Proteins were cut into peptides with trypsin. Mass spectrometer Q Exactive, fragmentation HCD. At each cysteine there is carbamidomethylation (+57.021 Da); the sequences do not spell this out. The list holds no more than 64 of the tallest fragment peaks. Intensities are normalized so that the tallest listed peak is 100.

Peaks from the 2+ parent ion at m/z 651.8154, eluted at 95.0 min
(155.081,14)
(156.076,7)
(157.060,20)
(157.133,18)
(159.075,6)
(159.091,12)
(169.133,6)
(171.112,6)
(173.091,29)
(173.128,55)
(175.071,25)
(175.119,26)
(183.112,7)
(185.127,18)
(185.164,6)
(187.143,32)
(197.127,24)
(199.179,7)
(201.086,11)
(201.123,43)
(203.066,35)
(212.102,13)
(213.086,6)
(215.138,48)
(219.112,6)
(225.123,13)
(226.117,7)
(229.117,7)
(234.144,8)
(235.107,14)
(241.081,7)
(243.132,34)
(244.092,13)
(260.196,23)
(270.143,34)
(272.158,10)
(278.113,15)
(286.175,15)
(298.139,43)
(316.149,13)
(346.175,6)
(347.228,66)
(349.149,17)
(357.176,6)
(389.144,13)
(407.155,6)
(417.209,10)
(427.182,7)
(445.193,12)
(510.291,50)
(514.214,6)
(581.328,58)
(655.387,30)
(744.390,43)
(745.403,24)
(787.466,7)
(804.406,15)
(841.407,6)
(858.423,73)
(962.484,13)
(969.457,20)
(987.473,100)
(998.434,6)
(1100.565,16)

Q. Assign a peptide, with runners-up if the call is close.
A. N[Deamidated]SLENYAYSLK, probability 98%

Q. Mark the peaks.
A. 260.196 = y2 +LK; 347.228 = y3 +S; 510.291 = y4 +Y; 581.328 = y5 +A; 744.390 = y6 +Y; 987.473 = y8 +EN; 1100.565 = y9 +L; 203.066 = b2 +N[Deamidated]S; 316.149 = b3 +L; 445.193 = b4 +E; 841.407 = y7-NH3; 969.457 = y8-H2O; 298.139 = b3-H2O; 427.182 = b4-H2O; 175.071 = a2; 173.128 = int(SL-CO); 183.112 = int(SL-H2O); 201.123 = int(SL); 215.138 = int(LE-CO); 225.123 = int(LE-H2O); 235.107 = int(YA); 243.132 = int(LE); 244.092 = int(EN); 278.113 = int(NY); 349.149 = int(NYA); 357.176 = int(LEN); 389.144 = int(ENY-H2O); 407.155 = int(ENY)

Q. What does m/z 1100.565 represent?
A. The annotation at m/z 1100.565 is y9, which stands for the last 9 residues (LENYAYSLK), charge 1+.

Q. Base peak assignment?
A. m/z 987.473 is assigned as y8, that is, the last 8 residues (ENYAYSLK), charge 1+.

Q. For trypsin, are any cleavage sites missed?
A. None were missed.